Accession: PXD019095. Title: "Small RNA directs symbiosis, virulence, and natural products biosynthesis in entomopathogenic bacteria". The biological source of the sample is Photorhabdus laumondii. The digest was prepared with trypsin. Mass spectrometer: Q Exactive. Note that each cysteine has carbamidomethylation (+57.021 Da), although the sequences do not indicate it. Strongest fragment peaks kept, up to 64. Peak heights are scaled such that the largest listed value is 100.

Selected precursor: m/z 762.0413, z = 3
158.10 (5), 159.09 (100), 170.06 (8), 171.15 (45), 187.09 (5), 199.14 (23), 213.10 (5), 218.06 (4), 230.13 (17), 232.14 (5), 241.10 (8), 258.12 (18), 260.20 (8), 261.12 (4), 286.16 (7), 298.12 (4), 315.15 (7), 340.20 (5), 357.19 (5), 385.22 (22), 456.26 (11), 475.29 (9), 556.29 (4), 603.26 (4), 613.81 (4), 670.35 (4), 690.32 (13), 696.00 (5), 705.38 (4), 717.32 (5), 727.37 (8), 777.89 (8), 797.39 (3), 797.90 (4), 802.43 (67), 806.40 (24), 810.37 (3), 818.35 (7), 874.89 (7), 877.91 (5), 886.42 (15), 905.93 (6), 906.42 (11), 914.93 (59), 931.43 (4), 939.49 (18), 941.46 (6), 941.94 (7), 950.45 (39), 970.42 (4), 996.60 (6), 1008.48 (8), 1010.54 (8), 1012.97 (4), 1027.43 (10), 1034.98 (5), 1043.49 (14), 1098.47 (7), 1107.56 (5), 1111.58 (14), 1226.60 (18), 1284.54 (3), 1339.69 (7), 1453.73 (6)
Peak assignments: 260.20: y2 +LK | 475.29: y4 +SQ | 705.38: y6 +TE | 802.43: y7 +P | 939.49: y8 +H | 1111.58: y10 +TA | 556.29: y10^2 | 1226.60: y11 +D | 613.81: y11^2 | 1339.69: y12 +L | 670.35: y12^2 | 1453.73: y13 +N | 727.37: y13^2 | 777.89: y14^2 +T | 806.40: y15^2 +G | 886.42: y16^2 +C | 914.93: y17^2 +G | 950.45: y18^2 +A | 1043.49: y19^2 +W | 696.00: y19^3 | 199.14: b2 +VV | 385.22: b3 +W | 456.26: b4 +A | 1012.97: b19^2 | 797.39: y15-H2O^2 | 797.90: y15-NH3^2 | 877.91: y16-NH3^2 | 905.93: y17-H2O^2 | 906.42: y17-NH3^2 | 941.94: y18-NH3^2 | 1034.98: y19-NH3^2 | 171.15: a2 | 218.06: internal GC | 230.13: internal WA-CO | 258.12: internal WA | 286.16: internal VW | 315.15: internal WAG | 357.19: internal VWA | 159.09: Imm-W
ID: VVWAGCGTNLDTAHPTESQLK
Conf.: 99%
Mass error: +2.9 ppm | Bond coverage: 15 of 20 | From protein: Glycosyltransferase (GPY51_00300, A0A6L9JIB6)